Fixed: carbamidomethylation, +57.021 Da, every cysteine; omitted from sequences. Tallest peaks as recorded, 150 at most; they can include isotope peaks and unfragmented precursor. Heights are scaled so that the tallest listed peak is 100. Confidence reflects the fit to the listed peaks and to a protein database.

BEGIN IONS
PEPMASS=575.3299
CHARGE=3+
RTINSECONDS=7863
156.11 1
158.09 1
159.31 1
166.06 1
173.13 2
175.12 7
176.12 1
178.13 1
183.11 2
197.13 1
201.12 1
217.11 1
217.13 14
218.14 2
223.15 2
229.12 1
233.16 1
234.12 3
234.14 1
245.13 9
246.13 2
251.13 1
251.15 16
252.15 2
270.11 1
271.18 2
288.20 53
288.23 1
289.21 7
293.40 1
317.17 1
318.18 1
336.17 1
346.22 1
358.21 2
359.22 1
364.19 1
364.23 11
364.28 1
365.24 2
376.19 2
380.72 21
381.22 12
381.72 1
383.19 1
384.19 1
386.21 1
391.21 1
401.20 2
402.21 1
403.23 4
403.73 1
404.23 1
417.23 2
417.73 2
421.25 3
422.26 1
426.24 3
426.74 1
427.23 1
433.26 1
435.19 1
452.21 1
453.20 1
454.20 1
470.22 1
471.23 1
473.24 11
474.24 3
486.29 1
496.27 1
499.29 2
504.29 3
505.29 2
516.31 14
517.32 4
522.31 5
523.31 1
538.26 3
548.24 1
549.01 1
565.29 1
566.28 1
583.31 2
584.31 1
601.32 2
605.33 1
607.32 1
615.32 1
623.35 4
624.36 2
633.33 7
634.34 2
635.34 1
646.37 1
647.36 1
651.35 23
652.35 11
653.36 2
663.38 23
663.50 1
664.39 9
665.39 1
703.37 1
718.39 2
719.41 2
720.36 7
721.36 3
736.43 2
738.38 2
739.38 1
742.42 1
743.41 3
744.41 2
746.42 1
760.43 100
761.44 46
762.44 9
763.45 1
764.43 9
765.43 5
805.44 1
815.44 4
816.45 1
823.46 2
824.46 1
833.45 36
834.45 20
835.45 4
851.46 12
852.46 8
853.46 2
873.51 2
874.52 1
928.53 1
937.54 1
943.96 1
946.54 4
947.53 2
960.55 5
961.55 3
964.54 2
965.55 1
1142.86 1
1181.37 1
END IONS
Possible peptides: {"LHLGTEISIPFLDLR": "70%", "LHLGTEISIPFLDIR": "25%"}
Observed mass: 1722.968 Da
Assignments, taking the likeliest candidate: 175.12 y1, 288.20 y2, 403.23 y3, 516.31 y4, 663.38 y5, 760.43 y6, 380.72 y6^2, 873.51 y7, 960.55 y8, 251.15 b2, 364.23 b3, 421.25 b4, 522.31 b5, 651.35 b6, 764.43 b7, 851.46 b8, 426.24 b8^2, 964.54 b9, 158.09 y1-NH3, 271.18 y2-NH3, 386.21 y3-NH3, 499.29 y4-NH3, 742.42 y6-H2O, 743.41 y6-NH3, 346.22 b3-H2O, 504.29 b5-H2O, 633.33 b6-H2O, 317.17 b6-H2O^2, 746.42 b7-H2O, 833.45 b8-H2O, 417.23 b8-H2O^2, 946.54 b9-H2O, 223.15 a2, 623.35 a6, 736.43 a7, 173.13 int IS-CO, 183.11 int IS-H2O, 201.12 int IS, 217.13 int PF-CO, 229.12 int LD, 245.13 int PF, 358.21 int IPF, 376.19 int FLD, 401.20 int LGTE, 473.24 int PFLD, 176.12 y1+i, 218.14 int PF-CO+i, 246.13 int PF+i, 252.15 b2+i, 289.21 y2+i, 359.22 int IPF+i, 365.24 b3+i, 381.22 y6^2+i, 381.72 y6^2+2i, 402.21 int LGTE+i, 404.23 y3+i, 417.73 b8-H2O^2+i, 422.26 b4+i, 426.74 b8^2+i, 427.23 b8^2+2i, 474.24 int PFLD+i, 505.29 b5-H2O+i, 517.32 y4+i, 523.31 b5+i, 624.36 a6+i, 634.34 b6-H2O+i, 635.34 b6-H2O+2i, 652.35 b6+i, 653.36 b6+2i, 664.39 y5+i, 665.39 y5+2i, 744.41 y6-NH3+i, 761.44 y6+i, 762.44 y6+2i, 763.45 y6+3i, 765.43 b7+i, 834.45 b8-H2O+i, 835.45 b8-H2O+2i, 852.46 b8+i, 874.52 y7+i, 947.53 b9-H2O+i, 961.55 y8+i, 965.55 b9+i

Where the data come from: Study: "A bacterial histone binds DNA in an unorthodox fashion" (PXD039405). Sample conditions: organism: Bdellovibrio bacteriovorus; material: cells; extract: whole cell extract; method: Q Exactive, HCD, 120 min gradient. Digest: trypsin. The peptide ions were fragmented by HCD.